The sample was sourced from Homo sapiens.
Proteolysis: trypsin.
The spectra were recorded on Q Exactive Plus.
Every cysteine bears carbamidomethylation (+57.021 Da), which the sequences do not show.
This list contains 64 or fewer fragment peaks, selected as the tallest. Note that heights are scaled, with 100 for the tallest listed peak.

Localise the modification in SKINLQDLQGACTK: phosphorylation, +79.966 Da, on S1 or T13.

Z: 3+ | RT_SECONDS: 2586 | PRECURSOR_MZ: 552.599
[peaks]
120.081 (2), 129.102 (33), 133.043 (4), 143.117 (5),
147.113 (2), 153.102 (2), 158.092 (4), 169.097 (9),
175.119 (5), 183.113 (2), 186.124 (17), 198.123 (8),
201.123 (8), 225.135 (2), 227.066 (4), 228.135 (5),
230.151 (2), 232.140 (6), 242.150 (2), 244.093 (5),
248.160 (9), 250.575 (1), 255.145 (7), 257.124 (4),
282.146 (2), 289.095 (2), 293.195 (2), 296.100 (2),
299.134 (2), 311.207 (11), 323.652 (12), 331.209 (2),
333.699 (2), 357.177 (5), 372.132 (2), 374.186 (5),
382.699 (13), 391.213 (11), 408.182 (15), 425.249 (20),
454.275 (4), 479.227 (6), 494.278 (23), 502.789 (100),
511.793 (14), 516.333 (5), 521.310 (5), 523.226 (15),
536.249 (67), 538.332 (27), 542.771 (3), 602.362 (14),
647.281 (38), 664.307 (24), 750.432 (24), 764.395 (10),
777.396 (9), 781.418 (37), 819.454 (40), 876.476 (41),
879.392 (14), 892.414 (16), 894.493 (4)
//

S1 carries the modification: S(+79.97)KINLQDLQGACTK. Evidence: y5 at 536.249, y6 at 664.307 and y8 at 892.414. Fits S1. Does not fit T13.

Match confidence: almost certain
Ion assignments: 129.102 -> y1-H2O, 133.043 -> imm C(cam), 147.113 -> y1, 198.123 -> b2-H3PO4, 228.135 -> int IN, 230.151 -> y2-H2O, 242.150 -> int LQ, 244.093 -> int QD, 248.160 -> y2, 257.124 -> int QGA, 289.095 -> int GAC, 296.100 -> b2, 311.207 -> b3-H3PO4, 323.652 -> y6-H2O²⁺, 333.699 -> b6-H3PO4²⁺, 357.177 -> int LQD, 391.213 -> b7-H3PO4²⁺, 425.249 -> b4-H3PO4, 479.227 -> y4, 523.226 -> b4, 536.249 -> y5, 538.332 -> b5-H3PO4, 647.281 -> y6-NH3, 664.307 -> y6, 777.396 -> y7, 781.418 -> b7-H3PO4, 879.392 -> b7, 892.414 -> y8